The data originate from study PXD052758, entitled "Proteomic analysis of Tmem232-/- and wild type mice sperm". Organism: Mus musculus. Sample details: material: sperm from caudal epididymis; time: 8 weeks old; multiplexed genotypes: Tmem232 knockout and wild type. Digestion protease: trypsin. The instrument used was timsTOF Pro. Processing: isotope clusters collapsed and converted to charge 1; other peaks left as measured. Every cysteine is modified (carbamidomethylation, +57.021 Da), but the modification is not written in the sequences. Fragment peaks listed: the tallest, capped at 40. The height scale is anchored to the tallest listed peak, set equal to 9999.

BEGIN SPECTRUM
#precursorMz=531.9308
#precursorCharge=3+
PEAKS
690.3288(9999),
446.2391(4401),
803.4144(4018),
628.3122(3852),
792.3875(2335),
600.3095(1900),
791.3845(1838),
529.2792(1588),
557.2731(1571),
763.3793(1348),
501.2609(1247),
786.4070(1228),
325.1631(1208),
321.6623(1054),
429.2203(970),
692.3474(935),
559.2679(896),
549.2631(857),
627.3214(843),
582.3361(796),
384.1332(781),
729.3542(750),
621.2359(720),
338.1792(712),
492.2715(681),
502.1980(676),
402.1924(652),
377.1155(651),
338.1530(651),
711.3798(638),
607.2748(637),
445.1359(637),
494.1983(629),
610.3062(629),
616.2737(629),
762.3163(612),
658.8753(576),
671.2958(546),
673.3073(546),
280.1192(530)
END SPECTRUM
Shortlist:
* M(ox)T(-h2o)VVQAYIGGTHYR | outside chance, 35%
* other | favoured, 65%
Precursor neutral mass: 1592.771 Da
Explained peaks: y6 690.3288; y7 803.4144; b6 628.3122; b7 791.3845; a5 529.2792; b5 557.2731; a7 763.3793; b4 429.2203; y4-NH3 559.2679; y2 338.1792; b6-H2O 610.3062; y5-NH3 616.2737; y6-NH3 673.3073